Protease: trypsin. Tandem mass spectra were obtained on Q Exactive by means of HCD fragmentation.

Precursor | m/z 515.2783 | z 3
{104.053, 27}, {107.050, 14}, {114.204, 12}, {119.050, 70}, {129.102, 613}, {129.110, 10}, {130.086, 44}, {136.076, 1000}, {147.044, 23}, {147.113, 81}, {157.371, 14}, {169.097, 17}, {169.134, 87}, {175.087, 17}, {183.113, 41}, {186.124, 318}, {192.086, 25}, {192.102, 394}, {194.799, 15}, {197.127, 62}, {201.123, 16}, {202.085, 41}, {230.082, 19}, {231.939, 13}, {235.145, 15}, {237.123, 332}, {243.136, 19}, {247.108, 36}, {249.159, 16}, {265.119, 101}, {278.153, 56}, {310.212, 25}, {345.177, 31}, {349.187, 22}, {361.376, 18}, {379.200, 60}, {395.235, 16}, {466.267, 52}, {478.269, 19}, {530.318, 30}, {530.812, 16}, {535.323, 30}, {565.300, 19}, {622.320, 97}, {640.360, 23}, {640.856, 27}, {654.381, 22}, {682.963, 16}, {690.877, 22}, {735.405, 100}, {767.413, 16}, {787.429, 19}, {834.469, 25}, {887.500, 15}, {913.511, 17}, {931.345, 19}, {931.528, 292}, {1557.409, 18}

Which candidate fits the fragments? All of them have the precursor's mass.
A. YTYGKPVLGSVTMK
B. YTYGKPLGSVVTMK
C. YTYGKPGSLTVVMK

Selected: A, YTYGKPVLGSVTMK.

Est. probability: 99%
Marked peaks: 147.113 -> y1 | 278.153 -> y2 | 379.200 -> y3 | 478.269 -> y4 | 565.300 -> y5 | 622.320 -> y6 | 735.405 -> y7 | 834.469 -> y8 | 931.528 -> y9 | 466.267 -> y9++ | 530.318 -> y10++ | 640.360 -> y12++ | 690.877 -> y13++ | 265.119 -> b2 | 129.102 -> y1-H2O | 130.086 -> y1-NH3 | 913.511 -> y9-H2O | 247.108 -> b2-H2O | 237.123 -> a2 | 169.134 -> int PV-CO | 183.113 -> int VT-H2O | 186.124 -> int GK | 197.127 -> int PV | 201.123 -> int VT | 310.212 -> int PVL | 345.177 -> int GSVT | 349.187 -> int YGK | 104.053 -> M immonium | 136.076 -> Y immonium | 640.856 -> y12++ isotope